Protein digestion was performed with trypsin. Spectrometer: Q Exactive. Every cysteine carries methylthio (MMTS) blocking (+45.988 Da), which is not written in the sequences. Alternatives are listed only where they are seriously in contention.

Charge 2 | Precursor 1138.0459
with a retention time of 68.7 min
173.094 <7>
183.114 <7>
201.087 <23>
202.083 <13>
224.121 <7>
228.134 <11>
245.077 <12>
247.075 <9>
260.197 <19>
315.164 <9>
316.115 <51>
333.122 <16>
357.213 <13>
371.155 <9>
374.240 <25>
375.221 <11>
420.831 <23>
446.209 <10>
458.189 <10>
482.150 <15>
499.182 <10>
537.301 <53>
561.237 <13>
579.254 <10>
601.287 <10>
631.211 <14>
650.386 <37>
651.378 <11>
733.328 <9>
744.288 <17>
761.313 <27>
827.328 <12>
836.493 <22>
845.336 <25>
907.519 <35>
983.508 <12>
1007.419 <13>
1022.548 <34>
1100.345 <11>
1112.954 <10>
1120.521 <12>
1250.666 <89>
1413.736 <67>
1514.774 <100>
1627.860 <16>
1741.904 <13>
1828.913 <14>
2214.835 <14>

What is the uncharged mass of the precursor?
The calculation (m/z − 1.00728) × 2 returns 2274.077 Da.

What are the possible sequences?
AEDMSNLTYLN(+0.98)DASVLYNLK
Match probability: 0.95
Competing matches: none in contention

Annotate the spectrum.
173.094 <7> a2+
183.114 <7> n/a
201.087 <23> b2+
202.083 <13> SN internal
224.121 <7> n/a
228.134 <11> NL internal
245.077 <12> ED internal
247.075 <9> DM internal
260.197 <19> y2+
315.164 <9> SNL internal
316.115 <51> b3+
333.122 <16> MSN internal
357.213 <13> y3-NH3+
371.155 <9> n/a
374.240 <25> y3+
375.221 <11> n/a
420.831 <23> n/a
446.209 <10> MSNL internal
458.189 <10> n/a
482.150 <15> n/a
499.182 <10> n/a
537.301 <53> y4+
561.237 <13> n/a
579.254 <10> n/a
601.287 <10> n/a
631.211 <14> n/a
650.386 <37> y5+
651.378 <11> n/a
733.328 <9> n/a
744.288 <17> b7-NH3+
761.313 <27> b7+
827.328 <12> n/a
836.493 <22> y7+
845.336 <25> b8-NH3+
907.519 <35> y8+
983.508 <12> n/a
1007.419 <13> b9-H2O+
1022.548 <34> y9+
1100.345 <11> n/a
1112.954 <10> n/a
1120.521 <12> n/a
1250.666 <89> y11+
1413.736 <67> y12+
1514.774 <100> y13+
1627.860 <16> y14+
1741.904 <13> y15+
1828.913 <14> n/a
2214.835 <14> n/a

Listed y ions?
y2, y3, y4, y5, y7, y8, y9, y11, y12, y13, y14 and y15.